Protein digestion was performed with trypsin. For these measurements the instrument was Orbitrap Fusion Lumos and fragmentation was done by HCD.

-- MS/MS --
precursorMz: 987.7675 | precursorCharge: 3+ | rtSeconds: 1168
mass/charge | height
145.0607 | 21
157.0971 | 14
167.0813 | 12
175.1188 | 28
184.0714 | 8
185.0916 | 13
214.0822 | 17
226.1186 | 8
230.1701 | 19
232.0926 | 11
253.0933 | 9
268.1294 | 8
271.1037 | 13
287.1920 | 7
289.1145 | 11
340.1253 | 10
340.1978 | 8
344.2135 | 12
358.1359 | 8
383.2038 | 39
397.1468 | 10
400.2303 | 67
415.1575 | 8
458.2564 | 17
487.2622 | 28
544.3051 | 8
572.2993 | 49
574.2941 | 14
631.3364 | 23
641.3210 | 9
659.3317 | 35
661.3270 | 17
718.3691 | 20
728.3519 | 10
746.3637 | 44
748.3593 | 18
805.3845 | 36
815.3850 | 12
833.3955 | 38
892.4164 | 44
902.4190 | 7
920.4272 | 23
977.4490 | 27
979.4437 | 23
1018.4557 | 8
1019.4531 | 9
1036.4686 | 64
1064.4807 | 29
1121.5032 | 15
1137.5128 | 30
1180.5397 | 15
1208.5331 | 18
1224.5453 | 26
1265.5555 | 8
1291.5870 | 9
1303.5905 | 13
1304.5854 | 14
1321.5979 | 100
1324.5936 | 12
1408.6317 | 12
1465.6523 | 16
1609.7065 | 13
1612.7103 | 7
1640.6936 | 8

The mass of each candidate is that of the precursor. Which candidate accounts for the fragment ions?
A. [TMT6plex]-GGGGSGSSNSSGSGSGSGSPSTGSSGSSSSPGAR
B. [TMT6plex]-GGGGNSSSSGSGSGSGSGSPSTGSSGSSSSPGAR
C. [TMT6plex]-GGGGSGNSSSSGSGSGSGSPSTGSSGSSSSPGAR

[TMT6plex]-GGGGNSSSSGSGSGSGSGSPSTGSSGSSSSPGAR (B).

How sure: almost certain, 99%
Peaks accounted for:
| m/z | ion |
|---|---|
| 175.12 | y1+ |
| 400.23 | y4+ |
| 487.26 | y5+ |
| 574.29 | y6+ |
| 661.33 | y7+ |
| 748.36 | y8+ |
| 805.38 | y9+ |
| 892.42 | y10+ |
| 979.44 | y11+ |
| 1036.47 | y12+ |
| 1137.51 | y13+ |
| 1224.55 | y14+ |
| 1321.60 | y15+ |
| 1408.63 | y16+ |
| 1465.65 | y17+ |
| 1609.71 | y19+ |
| 287.19 | b1+ |
| 344.21 | b2+ |
| 458.26 | b4+ |
| 572.30 | b5+ |
| 659.33 | b6+ |
| 746.36 | b7+ |
| 833.40 | b8+ |
| 920.43 | b9+ |
| 977.45 | b10+ |
| 1064.48 | b11+ |
| 1121.50 | b12+ |
| 1208.53 | b13+ |
| 1265.56 | b14+ |
| 1640.69 | b19+ |
| 383.20 | y4-NH3+ |
| 1018.46 | y12-H2O+ |
| 1303.59 | y15-H2O+ |
| 641.32 | b6-H2O+ |
| 728.35 | b7-H2O+ |
| 815.39 | b8-H2O+ |
| 902.42 | b9-H2O+ |
| 544.31 | a5+ |
| 631.34 | a6+ |
| 718.37 | a7+ |
| 1180.54 | a13+ |
| 1612.71 | a19+ |
| 145.06 | int. SG |
| 157.10 | int. SP-CO |
| 167.08 | int. SP-H2O |
| 185.09 | int. SP |
| 214.08 | int. SSG-H2O |
| 226.12 | int. PGA |
| 232.09 | int. SSG |
| 271.10 | int. NSS-H2O |
| 289.11 | int. NSS |
| 230.17 | cleaved tag |
| 1019.45 | y12-H2O+ isotope |
| 1304.59 | y15-H2O+ isotope |